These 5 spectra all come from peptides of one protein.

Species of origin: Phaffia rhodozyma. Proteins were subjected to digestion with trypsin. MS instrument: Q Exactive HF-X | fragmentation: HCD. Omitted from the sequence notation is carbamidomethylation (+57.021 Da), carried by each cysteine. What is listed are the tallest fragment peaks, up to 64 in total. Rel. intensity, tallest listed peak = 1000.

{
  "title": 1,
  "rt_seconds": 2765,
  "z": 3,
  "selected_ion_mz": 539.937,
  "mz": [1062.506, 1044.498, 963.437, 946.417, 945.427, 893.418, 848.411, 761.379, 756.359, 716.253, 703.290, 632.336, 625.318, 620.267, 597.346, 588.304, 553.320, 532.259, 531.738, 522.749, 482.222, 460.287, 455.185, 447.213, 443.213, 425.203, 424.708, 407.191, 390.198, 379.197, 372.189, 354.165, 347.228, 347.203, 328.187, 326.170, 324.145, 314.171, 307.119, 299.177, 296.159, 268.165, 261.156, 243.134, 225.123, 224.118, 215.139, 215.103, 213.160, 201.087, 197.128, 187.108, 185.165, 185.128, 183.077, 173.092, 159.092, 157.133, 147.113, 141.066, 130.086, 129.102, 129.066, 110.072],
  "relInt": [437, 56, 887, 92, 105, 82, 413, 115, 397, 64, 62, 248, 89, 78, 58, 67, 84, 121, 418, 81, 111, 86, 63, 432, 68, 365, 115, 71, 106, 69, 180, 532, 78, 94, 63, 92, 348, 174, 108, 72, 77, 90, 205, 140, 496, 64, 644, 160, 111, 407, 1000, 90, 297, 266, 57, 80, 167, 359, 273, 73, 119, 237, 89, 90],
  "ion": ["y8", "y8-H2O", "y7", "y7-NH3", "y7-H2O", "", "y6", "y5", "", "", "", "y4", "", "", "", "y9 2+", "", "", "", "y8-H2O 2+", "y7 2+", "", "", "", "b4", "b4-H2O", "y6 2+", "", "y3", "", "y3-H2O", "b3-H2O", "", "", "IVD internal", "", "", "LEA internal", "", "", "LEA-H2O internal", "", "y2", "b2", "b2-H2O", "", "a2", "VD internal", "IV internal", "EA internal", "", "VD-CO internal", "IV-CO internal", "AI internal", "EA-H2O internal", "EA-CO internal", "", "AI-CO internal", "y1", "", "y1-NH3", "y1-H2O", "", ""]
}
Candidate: ELEAIVDSEK(gg)ENK
Est. probability: 99%
Probable second peptide in the scan: WHMYDTVK, 2+, precursor 540.25. Ions: b2 324.145, y3 347.228, b3 455.185, y5 625.318, y6 756.359, y7 893.418

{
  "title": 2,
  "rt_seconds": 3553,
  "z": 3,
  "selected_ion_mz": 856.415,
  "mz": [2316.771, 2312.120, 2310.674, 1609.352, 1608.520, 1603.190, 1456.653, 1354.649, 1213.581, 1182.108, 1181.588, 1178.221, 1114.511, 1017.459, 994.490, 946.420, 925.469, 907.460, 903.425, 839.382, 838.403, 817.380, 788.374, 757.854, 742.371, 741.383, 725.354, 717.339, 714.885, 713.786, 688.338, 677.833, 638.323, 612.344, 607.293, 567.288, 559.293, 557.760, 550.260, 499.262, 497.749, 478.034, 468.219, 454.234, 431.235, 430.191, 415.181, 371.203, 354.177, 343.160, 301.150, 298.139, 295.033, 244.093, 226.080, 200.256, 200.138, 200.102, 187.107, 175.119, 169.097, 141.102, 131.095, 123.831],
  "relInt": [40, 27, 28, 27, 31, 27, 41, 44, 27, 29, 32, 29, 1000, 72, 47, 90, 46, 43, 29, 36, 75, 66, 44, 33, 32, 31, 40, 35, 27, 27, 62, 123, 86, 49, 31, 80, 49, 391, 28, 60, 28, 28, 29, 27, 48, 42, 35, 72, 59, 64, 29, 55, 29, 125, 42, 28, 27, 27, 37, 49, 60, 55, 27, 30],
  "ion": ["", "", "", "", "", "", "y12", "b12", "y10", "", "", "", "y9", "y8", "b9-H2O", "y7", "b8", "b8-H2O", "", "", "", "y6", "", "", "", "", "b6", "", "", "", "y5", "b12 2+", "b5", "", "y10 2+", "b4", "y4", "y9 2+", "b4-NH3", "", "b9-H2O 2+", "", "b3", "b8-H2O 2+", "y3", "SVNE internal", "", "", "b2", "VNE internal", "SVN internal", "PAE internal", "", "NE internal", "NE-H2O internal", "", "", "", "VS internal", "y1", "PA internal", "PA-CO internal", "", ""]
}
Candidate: (pyro)-QK(gg)NVASTVSVNEVPAEEEQQQR
Est. probability: 99%

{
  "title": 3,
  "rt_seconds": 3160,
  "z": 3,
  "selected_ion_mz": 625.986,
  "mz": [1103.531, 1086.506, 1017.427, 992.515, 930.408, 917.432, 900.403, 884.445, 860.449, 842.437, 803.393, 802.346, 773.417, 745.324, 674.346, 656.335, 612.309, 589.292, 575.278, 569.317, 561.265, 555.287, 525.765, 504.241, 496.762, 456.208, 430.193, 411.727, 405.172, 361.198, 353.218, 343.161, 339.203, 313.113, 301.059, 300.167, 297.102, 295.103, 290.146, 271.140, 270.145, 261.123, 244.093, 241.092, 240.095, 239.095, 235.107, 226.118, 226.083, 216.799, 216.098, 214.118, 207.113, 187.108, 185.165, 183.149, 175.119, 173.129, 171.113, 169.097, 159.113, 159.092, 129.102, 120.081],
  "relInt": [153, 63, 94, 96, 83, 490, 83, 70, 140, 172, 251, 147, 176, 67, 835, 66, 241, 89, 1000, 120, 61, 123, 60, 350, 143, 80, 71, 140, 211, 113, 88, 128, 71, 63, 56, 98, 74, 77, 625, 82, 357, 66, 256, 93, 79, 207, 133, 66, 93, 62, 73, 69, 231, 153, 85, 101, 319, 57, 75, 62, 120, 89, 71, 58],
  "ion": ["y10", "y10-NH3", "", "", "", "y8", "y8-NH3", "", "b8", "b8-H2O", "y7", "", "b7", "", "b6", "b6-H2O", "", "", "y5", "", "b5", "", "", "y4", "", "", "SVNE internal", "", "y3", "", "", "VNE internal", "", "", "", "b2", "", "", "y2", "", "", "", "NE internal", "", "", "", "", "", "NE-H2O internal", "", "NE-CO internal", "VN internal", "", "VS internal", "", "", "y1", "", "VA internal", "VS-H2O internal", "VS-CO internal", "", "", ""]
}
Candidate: GK(gg)SSSIVSVNEVAVDDR
Est. probability: 99%

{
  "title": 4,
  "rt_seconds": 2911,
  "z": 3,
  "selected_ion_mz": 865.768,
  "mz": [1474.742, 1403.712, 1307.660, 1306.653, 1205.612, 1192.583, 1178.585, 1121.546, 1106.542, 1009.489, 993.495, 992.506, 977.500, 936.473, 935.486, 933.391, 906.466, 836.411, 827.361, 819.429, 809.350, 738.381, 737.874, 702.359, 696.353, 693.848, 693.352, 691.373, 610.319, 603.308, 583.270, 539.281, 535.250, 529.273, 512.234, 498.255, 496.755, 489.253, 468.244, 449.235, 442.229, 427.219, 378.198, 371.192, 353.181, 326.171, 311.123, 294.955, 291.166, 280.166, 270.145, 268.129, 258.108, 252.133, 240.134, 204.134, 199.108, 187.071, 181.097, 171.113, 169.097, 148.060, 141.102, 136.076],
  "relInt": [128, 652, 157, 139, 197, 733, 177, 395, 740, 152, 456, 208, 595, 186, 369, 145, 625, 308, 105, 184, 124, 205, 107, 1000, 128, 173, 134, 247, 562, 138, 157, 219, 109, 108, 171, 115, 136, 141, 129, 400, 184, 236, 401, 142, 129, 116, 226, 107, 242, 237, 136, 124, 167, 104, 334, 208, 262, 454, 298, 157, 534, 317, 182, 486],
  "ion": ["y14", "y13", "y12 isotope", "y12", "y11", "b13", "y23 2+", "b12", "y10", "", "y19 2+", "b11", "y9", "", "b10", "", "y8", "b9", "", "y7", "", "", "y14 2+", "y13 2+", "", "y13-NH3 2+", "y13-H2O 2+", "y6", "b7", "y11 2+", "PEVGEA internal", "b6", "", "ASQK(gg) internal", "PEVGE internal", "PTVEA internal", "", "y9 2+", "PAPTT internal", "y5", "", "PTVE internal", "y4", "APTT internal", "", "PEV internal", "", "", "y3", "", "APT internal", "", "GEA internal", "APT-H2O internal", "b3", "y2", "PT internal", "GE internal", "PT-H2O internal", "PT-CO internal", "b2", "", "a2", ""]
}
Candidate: APAPTTAPEVGEAPTVEASQK(gg)ASSGK
Est. probability: 99%

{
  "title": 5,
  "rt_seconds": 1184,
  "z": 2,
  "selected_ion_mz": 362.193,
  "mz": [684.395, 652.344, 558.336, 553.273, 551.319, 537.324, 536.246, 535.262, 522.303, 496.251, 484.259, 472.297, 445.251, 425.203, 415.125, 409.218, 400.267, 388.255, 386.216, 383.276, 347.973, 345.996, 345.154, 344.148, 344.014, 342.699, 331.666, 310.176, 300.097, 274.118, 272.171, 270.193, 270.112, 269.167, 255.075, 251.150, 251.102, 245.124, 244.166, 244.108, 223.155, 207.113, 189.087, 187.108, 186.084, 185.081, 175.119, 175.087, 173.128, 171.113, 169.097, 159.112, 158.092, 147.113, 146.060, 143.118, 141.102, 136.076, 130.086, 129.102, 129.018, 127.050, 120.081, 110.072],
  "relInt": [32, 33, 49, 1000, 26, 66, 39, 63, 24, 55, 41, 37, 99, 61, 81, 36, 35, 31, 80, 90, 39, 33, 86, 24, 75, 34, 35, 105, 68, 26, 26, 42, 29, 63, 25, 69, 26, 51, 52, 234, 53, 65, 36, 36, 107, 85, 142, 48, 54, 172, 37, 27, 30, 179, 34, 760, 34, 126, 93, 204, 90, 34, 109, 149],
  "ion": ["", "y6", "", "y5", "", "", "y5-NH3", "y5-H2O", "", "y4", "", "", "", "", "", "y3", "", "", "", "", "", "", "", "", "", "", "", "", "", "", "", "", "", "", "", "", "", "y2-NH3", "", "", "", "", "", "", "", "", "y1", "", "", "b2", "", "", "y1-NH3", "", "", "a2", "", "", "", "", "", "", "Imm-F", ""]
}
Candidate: AVGSFSR
Est. probability: 99%

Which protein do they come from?
Uncharacterized conserved protein (A0A0F7SU80).

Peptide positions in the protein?
GKSSSIVSVNEVAVDDR (251-267), QKNVASTVSVNEVPAEEEQQQR (336-357), ELEAIVDSEKENK (557-569), AVGSFSR (824-830), APAPTTAPEVGEAPTVEASQKASSGK (1068-1093).

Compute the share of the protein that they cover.
8% (85 of 1109 residues).